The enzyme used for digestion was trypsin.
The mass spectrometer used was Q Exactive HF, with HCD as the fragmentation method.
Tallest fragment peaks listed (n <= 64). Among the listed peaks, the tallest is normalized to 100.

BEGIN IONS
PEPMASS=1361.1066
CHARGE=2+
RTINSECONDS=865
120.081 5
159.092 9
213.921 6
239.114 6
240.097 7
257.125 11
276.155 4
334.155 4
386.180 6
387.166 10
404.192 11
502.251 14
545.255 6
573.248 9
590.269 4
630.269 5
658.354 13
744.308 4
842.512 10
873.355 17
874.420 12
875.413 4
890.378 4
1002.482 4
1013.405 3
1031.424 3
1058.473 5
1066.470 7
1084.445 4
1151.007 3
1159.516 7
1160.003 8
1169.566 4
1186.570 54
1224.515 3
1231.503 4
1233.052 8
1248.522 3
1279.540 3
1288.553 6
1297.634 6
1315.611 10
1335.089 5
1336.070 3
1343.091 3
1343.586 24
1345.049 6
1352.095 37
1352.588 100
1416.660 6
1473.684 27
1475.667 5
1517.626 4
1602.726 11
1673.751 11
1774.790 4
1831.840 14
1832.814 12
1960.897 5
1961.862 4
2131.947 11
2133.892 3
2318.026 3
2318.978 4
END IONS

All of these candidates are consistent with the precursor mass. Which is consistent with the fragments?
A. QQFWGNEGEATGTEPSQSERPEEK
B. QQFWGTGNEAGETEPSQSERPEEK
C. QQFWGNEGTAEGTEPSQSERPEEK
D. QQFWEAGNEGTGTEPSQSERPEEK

C, QQFWGNEGTAEGTEPSQSERPEEK.

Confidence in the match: near certain, 99%
Fragment matches: y2 276.155; y4 502.251; y5 658.354; y7 874.420; y8 1002.482; y10 1186.570; y11 1315.611; y12 1416.660; y13 1473.684; y14 1602.726; y15 1673.751; y16 1774.790; y17 1831.840; y18 1960.897; y20 2131.947; y20++ 1066.470; y21 2318.026; y21++ 1159.516; y22++ 1233.052; b2 257.125; b3 404.192; b4 590.269; b7 890.378; b11 1248.522; y21-NH3++ 1151.007; y22-NH3++ 1224.515; y23-NH3++ 1288.553; b2-H2O 239.114; b2-NH3 240.097; b3-H2O 386.180; b3-NH3 387.166; b4-NH3 573.248; b5-NH3 630.269; b6-NH3 744.308; b7-NH3 873.355; b9-NH3 1031.424; b11-NH3 1231.503; b14-H2O 1517.626; b23-NH3++ 1279.540; parent-H2O++ 1352.095; parent-NH3++ 1352.588; internal-FW 334.155; Imm-F 120.081; Imm-W 159.092